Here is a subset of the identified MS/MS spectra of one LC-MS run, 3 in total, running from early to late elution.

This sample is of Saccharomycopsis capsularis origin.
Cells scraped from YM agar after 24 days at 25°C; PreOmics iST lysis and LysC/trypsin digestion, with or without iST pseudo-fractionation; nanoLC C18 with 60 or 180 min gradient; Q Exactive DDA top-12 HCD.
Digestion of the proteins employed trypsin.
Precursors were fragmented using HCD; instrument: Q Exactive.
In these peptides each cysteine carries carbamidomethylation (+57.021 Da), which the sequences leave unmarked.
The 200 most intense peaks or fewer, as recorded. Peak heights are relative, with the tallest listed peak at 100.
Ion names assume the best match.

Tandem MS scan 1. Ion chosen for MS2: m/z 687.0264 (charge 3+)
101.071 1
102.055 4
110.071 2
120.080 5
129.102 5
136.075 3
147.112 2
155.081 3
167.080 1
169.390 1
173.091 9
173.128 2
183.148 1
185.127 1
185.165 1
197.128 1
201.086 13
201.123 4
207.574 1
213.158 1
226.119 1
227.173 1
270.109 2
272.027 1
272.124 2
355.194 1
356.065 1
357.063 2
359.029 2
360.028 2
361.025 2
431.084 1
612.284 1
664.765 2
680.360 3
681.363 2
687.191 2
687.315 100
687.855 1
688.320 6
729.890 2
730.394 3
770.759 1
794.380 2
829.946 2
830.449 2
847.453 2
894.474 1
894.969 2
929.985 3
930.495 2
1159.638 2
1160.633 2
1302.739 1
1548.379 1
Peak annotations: 147.112: y1 +K; 847.453: y7; 1159.638: y10 +AQL; 680.360: y12²⁺ +AE; 729.890: y13²⁺ +V; 829.946: y15²⁺ +SL; 894.474: y16²⁺ +E; 929.985: y17²⁺ +A; 201.086: b2 +AE; 272.124: b3 +A; 129.102: y1-H2O; 830.449: y7-NH3; 173.091: a2; 101.071: Q immonium; 102.055: E immonium; 730.394: y13²⁺ isotope; 894.969: y16²⁺ isotope; 1160.633: y10 isotope
Matches:
* AEAESLVAEAQLSNITREK - probable
PTMs: none
Precursor error: -0.9 ppm
Measured neutral mass: 2058.057 Da

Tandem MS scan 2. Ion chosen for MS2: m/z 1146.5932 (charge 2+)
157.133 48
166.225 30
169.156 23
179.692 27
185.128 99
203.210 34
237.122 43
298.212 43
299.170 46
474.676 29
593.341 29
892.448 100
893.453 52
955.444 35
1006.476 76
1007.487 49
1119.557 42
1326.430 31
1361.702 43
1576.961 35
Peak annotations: 593.341: y5; 892.448: y8 +PSD; 1361.702: y12; 185.128: b2 +AI; 298.212: b3 +L; 157.133: a2; 299.170: int(LAN); 893.453: y8 isotope
Matches:
* AILANPSTYEILNPSDFGLTR - probable
PTMs: none
Precursor error: -3.5 ppm
Source protein: homocitrate synthase (DASC09_000470, A0AAV5QDG0)
Measured neutral mass: 2291.172 Da

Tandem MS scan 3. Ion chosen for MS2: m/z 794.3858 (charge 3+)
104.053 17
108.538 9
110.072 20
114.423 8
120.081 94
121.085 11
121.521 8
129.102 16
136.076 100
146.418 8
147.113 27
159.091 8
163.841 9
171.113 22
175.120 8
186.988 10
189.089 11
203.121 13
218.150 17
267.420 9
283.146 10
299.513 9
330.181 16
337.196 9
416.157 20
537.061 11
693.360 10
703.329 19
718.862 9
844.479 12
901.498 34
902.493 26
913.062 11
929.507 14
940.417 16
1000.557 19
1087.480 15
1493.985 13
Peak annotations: 147.113: y1 +K; 218.150: y2 +A; 844.479: y8; 901.498: y9 +G; 416.157: b3 +YDH; 940.417: b8; 1087.480: b9 +F; 129.102: y1-H2O; 171.113: int(GI); 104.053: M immonium; 110.072: H immonium; 120.081: F immonium; 136.076: Y immonium; 121.085: F immonium isotope
Matches:
* YDHLPENAFYMVGGIEDVLAK - probable
PTMs: none
Precursor error: -2.3 ppm
Source protein: ATP synthase subunit beta (DASC09_041120, A0AAV5QQN3)
Measured neutral mass: 2380.136 Da